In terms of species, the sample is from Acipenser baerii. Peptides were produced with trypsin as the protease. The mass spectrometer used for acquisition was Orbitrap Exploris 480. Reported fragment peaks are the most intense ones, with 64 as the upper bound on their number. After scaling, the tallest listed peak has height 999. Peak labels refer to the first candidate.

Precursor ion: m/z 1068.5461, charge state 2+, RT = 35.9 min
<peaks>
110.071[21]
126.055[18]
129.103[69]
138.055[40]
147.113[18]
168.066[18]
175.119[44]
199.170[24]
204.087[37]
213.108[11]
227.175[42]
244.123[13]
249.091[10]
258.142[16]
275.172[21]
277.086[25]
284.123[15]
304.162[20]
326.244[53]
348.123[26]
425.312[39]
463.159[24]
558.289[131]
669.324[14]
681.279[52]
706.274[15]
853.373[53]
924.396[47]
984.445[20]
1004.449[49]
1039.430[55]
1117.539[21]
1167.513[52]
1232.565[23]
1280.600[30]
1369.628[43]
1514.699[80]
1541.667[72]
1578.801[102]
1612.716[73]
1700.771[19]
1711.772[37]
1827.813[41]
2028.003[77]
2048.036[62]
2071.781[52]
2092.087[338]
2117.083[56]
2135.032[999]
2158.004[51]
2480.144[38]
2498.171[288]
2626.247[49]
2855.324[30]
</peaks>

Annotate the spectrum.
| m/z | ion |
|---|---|
| 147.11 | y1 |
| 275.17 | y2 |
| 558.29 | y5 |
| 1004.45 | y9 |
| 1117.54 | y10 |
| 1232.57 | y11 |
| 1369.63 | y12 |
| 1541.67 | y14 |
| 1612.72 | y15 |
| 1711.77 | y16 |
| 227.18 | b2 |
| 326.24 | b3 |
| 425.31 | b4 |
| 1578.80 | b15 |
| 129.10 | y1-H2O |
| 258.14 | y2-NH3 |
| 669.32 | y6-H2O |
| 284.12 | internal EPG |
| 110.07 | imm H |

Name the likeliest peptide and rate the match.
  LLVVVAGDHDISTEEPGEQK	very strong

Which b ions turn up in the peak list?
b2, b3, b4 and b15.

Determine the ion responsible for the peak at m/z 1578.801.
The signal at m/z 1578.801 is annotated b15: the first 15 residues (LLVVVAGDHDISTEE), charge 1+.

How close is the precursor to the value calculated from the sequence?
Error +1.4 ppm vs. calculated m/z 1068.5446.

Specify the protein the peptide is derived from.
Ovochymase-2 (EOD39_0509, A0A444U0Y8, Acipenser ruthenus), residues 485 to 504.